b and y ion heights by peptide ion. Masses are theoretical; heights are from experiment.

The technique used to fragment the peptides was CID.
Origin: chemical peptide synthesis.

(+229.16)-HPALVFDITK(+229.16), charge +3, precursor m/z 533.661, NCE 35
* (505.287;9999) "b7++"
* (561.829;7201) "b8++"
* (477.323;6899) "y2"
* (612.353;6098) "b9++"
* (376.276;5000) "y1"
* (374.239;2900) "b5++"
* (447.774;1600) "b6++"
* (590.407;1600) "y3"
* (705.434;1400) "y4"
* (324.705;1200) "b4++"
* (747.471;1000) "b5"
* (852.503;800) "y5"
* (426.755;700) "y5++"
* (476.289;500) "y6++"
* (648.403;400) "b4"
* (1009.567;300) "b7"
* (268.163;200) "b3++"
* (295.707;200) "y3++"
* (367.229;200) "b1"
* (616.876;200) "y9++"

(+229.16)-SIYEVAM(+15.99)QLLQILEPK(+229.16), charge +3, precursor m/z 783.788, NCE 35
* (473.328;9999) "y2"
* (602.371;2192) "y3"
* (715.455;2192) "y4"
* (376.276;959) "y1"
* (821.461;822) "b5"
* (1393.760;822) "b10"
* (764.952;685) "y11++"
* (722.392;411) "b4"
* (828.539;411) "y5"
* (956.598;411) "y6"
* (430.286;274) "b2"
* (593.350;274) "b3"
* (655.916;274) "y9++"
* (892.498;274) "b6"
* (1039.533;274) "b7"
* (1069.682;274) "y7"
* (1280.676;274) "b9"
* (1521.818;274) "b11"
* (729.434;137) "y10++"

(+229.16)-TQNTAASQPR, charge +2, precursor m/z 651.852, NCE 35
* (629.337;9999) "y6"
* (1031.532;8197) "b8"
* (816.441;5400) "b6"
* (972.486;4799) "y9"
* (745.404;4199) "b5"
* (844.427;4199) "y8"
* (573.319;3601) "b3"
* (730.384;3401) "y7"
* (903.473;3000) "b7"
* (558.299;2700) "y5"
* (331.218;2500) "b1"
* (272.172;2199) "y2"
* (674.367;2199) "b4"
* (487.262;1899) "y4"
* (459.276;1600) "b2"
* (1128.585;1100) "b9"
* (400.230;900) "y3"
* (365.696;500) "y7++"
* (422.717;100) "y8++"

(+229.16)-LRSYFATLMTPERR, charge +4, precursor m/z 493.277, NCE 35
* (591.348;9999) "b8++"
* (656.868;5600) "b9++"
* (534.806;4199) "b7++"
* (820.439;3798) "b12++"
* (484.282;3701) "b6++"
* (599.329;3300) "b13+++"
* (166.114;3000) "y2++"
* (557.315;3000) "y4"
* (537.790;2700) "y9++"
* (279.161;2600) "y4++"
* (707.392;2500) "b10++"
* (611.324;1999) "y10++"
* (658.363;1899) "y5"
* (451.747;1700) "y7++"
* (175.119;1500) "y1"
* (230.635;1000) "y3++"
* (250.181;1000) "b2++"
* (448.763;1000) "b5++"
* (586.387;900) "b3"
* (331.220;800) "y2"
* (395.205;800) "y6++"
* (692.856;800) "y11++"
* (736.372;800) "y12++"
* (502.271;700) "y8++"
* (543.284;700) "y13+++"
* (329.685;600) "y5++"
* (343.254;600) "b1"
* (460.263;600) "y3"
* (462.240;600) "y11+++"
* (293.697;400) "b3++"
* (375.229;400) "b4++"
* (407.885;400) "y10+++"
* (358.862;300) "y9+++"
* (755.918;300) "b11++"
* (1068.604;300) "b7"
* (301.501;200) "y7+++"
* (1181.688;200) "b8"
* (335.183;100) "y8+++"
* (499.355;100) "b2"
* (749.451;100) "b4"
* (789.404;100) "y6"
* (967.556;100) "b6"
* (1312.729;100) "b9"

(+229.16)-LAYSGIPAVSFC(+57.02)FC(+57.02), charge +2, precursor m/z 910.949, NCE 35
* (834.492;9999) "b6"
* (987.406;8798) "y8"
* (1101.651;5200) "b9"
* (720.248;3200) "y5"
* (721.408;1100) "b5"
* (1002.582;1100) "b8"
* (819.316;1000) "y6"
* (486.148;800) "y3"
* (1335.751;800) "b11"
* (1188.683;700) "b10"
* (633.216;500) "y4"
* (326.117;400) "y2"
* (1495.782;400) "b12"
* (343.254;300) "b1"
* (577.355;300) "b3"
* (664.387;300) "b4"
* (1100.490;300) "y9"
* (1157.512;300) "y10"
* (414.291;200) "b2"
* (1244.544;200) "y11"
* (1407.607;200) "y12"
* (1478.644;200) "y13"
* (1642.850;200) "b13"
* (890.354;100) "y7"
* (931.545;100) "b7"

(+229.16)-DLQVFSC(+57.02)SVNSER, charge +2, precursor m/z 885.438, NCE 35
* (586.340;9999) "b3"
* (1085.468;8598) "y9"
* (832.477;7797) "b5"
* (685.408;6298) "b4"
* (1184.536;5297) "y10"
* (938.400;5097) "y8"
* (345.197;5000) "b1"
* (1425.679;3701) "y12"
* (458.281;3300) "b2"
* (851.368;2800) "y7"
* (1312.595;2700) "y11"
* (691.337;1899) "y6"
* (1166.571;1899) "b8"
* (1595.757;1899) "b12"
* (919.509;1700) "b6"
* (1079.539;1400) "b7"
* (1265.640;1300) "b9"
* (1379.683;1200) "b10"
* (505.237;1000) "y4"
* (604.305;1000) "y5"
* (346.172;800) "y6++"
* (713.343;700) "y12++"
* (656.801;600) "y11++"
* (391.194;500) "y3"
* (469.703;300) "y8++"
* (592.772;300) "y10++"
* (1466.715;300) "b11"
* (304.162;200) "y2"